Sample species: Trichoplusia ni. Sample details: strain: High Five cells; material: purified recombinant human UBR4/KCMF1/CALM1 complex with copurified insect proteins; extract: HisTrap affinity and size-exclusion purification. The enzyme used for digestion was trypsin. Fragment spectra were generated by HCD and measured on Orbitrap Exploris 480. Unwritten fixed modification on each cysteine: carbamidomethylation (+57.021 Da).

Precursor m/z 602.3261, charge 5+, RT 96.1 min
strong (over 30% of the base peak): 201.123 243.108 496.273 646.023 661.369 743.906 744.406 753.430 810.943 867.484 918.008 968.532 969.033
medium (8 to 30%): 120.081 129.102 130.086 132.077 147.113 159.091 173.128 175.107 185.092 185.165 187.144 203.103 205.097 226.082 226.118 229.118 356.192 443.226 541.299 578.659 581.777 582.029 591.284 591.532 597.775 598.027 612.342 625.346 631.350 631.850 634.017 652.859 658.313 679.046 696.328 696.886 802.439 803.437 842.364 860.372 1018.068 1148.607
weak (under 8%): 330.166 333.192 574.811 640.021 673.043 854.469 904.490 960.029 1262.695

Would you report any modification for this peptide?
Nope.

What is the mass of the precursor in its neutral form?
Subtract 1.00728 from the m/z and multiply the result by 5: 3006.594 Da.

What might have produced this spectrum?
NQLSNTSDIVTTLDLAPPTRRLMHWK
How sure: strong
Could also be: none

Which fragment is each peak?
{"810.943": "y13(2+)", "969.033": "y16(2+) M+1", "867.484": "y14(2+)", "753.430": "y12(2+)", "968.532": "y16(2+)", "918.008": "y15(2+)", "243.108": "b2", "201.123": "internal LS", "661.369": "y10(2+)", "646.023": "y16(3+)", "696.886": "y11(2+)", "356.192": "b3", "860.372": "b8", "130.086": "y1-NH3", "229.118": "internal DI", "1018.068": "y17(2+)", "175.107": "internal TT-CO", "226.082": "b2-NH3", "173.128": "internal LS-CO", "578.659": "y14(3+)", "129.102": "y1-H2O", "147.113": "y1", "203.103": "internal TT", "658.313": "b6", "612.342": "y15(3+)", "679.046": "y17(3+)", "185.092": "internal TT-H2O", "652.859": "y10-NH3(2+)", "443.226": "b4", "842.364": "b8-H2O", "159.091": "imm(W)", "330.166": "internal TLD", "333.192": "y2"}